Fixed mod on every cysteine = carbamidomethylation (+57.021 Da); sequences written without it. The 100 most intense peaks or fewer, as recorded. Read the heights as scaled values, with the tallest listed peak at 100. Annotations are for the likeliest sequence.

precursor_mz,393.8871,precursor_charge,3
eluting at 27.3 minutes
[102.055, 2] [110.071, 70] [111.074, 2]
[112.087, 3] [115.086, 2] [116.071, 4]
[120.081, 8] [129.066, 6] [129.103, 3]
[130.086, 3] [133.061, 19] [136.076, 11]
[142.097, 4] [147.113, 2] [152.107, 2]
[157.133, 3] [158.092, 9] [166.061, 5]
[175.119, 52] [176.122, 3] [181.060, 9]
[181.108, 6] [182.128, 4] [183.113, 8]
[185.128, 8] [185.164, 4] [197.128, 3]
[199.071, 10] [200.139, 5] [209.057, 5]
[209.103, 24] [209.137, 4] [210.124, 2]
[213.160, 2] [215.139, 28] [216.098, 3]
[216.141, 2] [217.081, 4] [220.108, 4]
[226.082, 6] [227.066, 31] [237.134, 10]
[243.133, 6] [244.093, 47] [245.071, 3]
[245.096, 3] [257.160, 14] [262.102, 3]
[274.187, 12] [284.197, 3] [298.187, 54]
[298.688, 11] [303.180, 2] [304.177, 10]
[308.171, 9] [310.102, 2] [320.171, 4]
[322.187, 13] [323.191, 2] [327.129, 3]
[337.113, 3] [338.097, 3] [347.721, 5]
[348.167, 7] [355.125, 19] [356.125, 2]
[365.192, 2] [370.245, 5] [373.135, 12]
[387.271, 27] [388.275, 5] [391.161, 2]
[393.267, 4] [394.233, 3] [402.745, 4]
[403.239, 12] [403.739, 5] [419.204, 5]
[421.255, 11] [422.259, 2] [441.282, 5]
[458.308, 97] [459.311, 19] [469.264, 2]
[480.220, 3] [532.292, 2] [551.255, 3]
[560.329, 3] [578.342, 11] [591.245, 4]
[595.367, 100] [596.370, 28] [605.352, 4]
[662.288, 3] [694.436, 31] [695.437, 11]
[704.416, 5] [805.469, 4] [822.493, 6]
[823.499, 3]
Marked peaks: y(5) (595.367), y(4) (458.308), immonium H (110.071), y(5)²⁺ (298.187), y(1) (175.119), internal DQ (244.093), y(6) (694.436), y(5) isotope (596.370), a(2) (215.139), y(3) (387.271), internal HA (209.103), internal EDQ-H2O (355.125), y(4) isotope (459.311), y(2)-NH3 (257.160), internal HAL (322.187), y(7)-NH3²⁺ (403.239), internal EDQ (373.135), y(2) (274.187), y(5)²⁺ isotope (298.688), y(6) isotope (695.437), internal VHAL (421.255), y(5)-NH3 (578.342), internal VH (237.134), internal VHA (308.171), y(1)-NH3 (158.092), internal AL (185.128), b(2) (243.133), y(7) (822.493), internal HA-CO (181.108), y(3) isotope (388.275), y(6)²⁺ (347.721), y(3)-NH3 (370.245), y(4)-NH3 (441.282), y(7)-NH3²⁺ isotope (403.739), y(7)-NH3 (805.469), internal LV-CO (185.164), y(1) isotope (176.122), immonium R-NH3 (112.087), internal ALV (284.197), internal AL-CO (157.133), internal DQVH (480.220), internal DQ isotope (245.096), y(7) isotope (823.499), internal DQ-CO (216.098), internal LV (213.160), internal EDQ-H2O isotope (356.125), immonium H isotope (111.074), y(8)²⁺ (469.264), internal HAL isotope (323.191), internal VHAL isotope (422.259), immonium E (102.055), internal QVH (365.192), a(2) isotope (216.141)
Proposed peptide: LEDQVHALVR (99%)
Mods: none; Molecular formula: C51H86N16O16; Error: -1.1 ppm; Share of listed intensity explained: 77%; Neutral mass: 1178.639 Da; Order not fixed by the main ion series: L1-E2

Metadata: The sample: run type: standard. Ions fragmented via HCD. Source: synthetic peptides.